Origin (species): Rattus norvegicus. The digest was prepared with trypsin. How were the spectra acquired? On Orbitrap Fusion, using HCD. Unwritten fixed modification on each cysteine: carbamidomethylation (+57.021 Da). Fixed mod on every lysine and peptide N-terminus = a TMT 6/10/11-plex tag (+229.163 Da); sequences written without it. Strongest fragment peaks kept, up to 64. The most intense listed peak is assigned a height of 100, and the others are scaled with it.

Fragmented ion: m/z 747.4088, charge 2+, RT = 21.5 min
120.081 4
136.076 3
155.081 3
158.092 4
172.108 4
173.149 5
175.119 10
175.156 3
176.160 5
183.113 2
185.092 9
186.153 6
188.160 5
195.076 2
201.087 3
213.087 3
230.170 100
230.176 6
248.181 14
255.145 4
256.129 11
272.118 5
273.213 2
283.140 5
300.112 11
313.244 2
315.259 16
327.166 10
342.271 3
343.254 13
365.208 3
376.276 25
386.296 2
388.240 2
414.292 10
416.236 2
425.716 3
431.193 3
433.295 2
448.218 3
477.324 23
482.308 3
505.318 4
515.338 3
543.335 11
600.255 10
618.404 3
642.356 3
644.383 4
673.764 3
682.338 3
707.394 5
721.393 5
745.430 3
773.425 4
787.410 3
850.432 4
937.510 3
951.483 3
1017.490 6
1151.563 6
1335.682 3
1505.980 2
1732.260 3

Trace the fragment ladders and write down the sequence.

A neutral mass of 1492.803 Da follows from the precursor at m/z 747.4088 with charge 2+.

Take water plus a proton (19.018) as the start and read the y series from the C-terminus:
y1 376.276: +357.258 = K(+229.16)
y2 477.324: +101.048 = T
y4 721.393: +244.069 = a gap (could be D + E, or M(+15.99) + P, in either order)
y5 850.432: +129.039 = E
y6 951.483: +101.051 = T
y8 1151.563: +200.080 = a gap (could be A + E, in either order)
MH+ minus the last y ion: 342.25 = L/I with the terminal +229.16

b series read N-terminus first; origin at a proton (1.007):
b1 343.254: +342.247 = L/I with the terminal +229.16
b2 414.292: +71.038 = A
b3 543.335: +129.043 = E
b4 644.383: +101.048 = T
b5 773.425: +129.042 = E
b7 1017.490: +244.065 = a gap (could be D + E, in either order)
End of the b ladder to MH+ - H2O: 458.31 = a gap (could be K(+229.16) + T, in either order)

Reading, N- to C-terminus: LAETE{244.065}TK (unresolved stretches are given as masses). L = Leu or Ile.

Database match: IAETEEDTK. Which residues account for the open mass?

Gap 244.065 -> ED (244.070)
Peptide mass: 1492.803 Da (calculated).

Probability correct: 0.99
Fragment assignments: 230.17: tag ion | 315.26: a1 | 343.25: b1 | 376.28: y1 | 386.30: a2 | 414.29: b2 | 477.32: y2 | 515.34: a3 | 543.34: b3 | 644.38: b4 | 721.39: y4 | 745.43: a5 | 773.43: b5 | 850.43: y5 | 951.48: y6 | 1017.49: b7 | 1151.56: y8